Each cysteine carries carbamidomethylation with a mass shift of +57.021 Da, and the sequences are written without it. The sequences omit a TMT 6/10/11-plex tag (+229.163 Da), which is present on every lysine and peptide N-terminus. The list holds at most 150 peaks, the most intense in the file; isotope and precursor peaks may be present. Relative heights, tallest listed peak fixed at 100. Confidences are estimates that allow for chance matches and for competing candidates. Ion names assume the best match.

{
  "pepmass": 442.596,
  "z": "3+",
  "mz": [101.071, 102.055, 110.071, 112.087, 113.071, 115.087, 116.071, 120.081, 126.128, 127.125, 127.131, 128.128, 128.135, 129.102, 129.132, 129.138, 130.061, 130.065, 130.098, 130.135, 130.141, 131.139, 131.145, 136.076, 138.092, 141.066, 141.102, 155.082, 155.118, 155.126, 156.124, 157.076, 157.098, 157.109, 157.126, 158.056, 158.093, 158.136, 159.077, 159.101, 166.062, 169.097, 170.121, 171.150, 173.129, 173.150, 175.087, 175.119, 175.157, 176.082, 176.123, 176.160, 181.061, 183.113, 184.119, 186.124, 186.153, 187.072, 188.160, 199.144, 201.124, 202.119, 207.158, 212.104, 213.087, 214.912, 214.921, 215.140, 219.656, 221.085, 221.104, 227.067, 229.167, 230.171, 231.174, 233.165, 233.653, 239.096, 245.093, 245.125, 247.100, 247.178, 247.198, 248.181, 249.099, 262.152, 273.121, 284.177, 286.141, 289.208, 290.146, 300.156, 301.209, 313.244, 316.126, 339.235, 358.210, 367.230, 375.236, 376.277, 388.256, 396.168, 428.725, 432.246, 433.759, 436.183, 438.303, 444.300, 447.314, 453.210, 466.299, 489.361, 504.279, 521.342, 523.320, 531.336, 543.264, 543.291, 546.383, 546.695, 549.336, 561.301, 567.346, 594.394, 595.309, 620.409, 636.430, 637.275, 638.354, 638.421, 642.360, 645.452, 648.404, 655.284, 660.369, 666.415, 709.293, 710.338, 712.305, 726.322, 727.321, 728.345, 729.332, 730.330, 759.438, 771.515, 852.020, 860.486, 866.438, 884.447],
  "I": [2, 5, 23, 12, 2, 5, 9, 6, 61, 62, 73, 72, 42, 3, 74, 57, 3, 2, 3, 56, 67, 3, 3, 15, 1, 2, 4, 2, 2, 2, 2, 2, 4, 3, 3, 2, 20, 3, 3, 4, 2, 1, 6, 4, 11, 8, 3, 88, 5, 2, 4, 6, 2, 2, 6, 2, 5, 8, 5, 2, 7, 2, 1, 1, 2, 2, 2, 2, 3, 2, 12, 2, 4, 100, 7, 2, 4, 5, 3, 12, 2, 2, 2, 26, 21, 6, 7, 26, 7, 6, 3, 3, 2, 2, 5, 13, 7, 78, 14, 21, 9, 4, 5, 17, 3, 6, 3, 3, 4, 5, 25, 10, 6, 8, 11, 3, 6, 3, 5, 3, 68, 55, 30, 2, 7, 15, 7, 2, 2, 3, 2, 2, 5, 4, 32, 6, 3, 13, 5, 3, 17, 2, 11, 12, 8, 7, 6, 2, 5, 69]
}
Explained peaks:
175.119: y1 +R
262.152: y2 +S
375.236: y3 +L
504.279: y4 +E
561.301: y5 +G
660.369: y6 +V
759.438: y7 +V
860.486: y8 +T
367.230: b1 +H
184.119: b1^2
466.299: b2 +V
233.653: b2^2
567.346: b3 +T
284.177: b3^2
666.415: b4 +V
157.109: y1-18
158.093: y1-17
245.125: y2-17
358.210: y3-17
543.291: y5-18
642.360: y6-18
549.336: b3-18
648.404: b4-18
339.235: a1
438.303: a2
638.421: a4
129.102: internal VG-28
157.098: internal VG
159.077: internal GE-28
171.150: internal VV-28
173.129: internal VT-28
183.113: internal VT-18
187.072: internal GE
199.144: internal VV
201.124: internal VT
286.141: internal VGE
300.156: internal GEL
102.055: imm. E
110.071: imm. H
112.087: imm. R-17
230.171: whole tag
126.128: reporter
127.125: reporter
127.131: reporter
128.128: reporter
128.135: reporter
129.132: reporter
129.138: reporter
130.135: reporter
130.141: reporter
131.139: reporter
131.145: reporter
176.123: y1+i
231.174: whole tag+i
Interpretation: HVTVVGELSR (99%)
Elemental formula: C55[13C]4H101N16[15N]O17
Bond coverage: 9 of 9
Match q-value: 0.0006
Protein match: Vacuolar protein sorting-associated protein 45 (VPS45, Q9NRW7)
Position in protein: 331-340
Organism: Homo sapiens
Residues the ladder does not order: none

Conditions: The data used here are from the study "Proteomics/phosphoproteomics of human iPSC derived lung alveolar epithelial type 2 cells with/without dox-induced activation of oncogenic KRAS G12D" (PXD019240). The sample is from Homo sapiens. Proteolysis: trypsin. Data were collected on Q Exactive HF-X. Processing: isotope clusters collapsed and converted to charge 1; other peaks left as measured.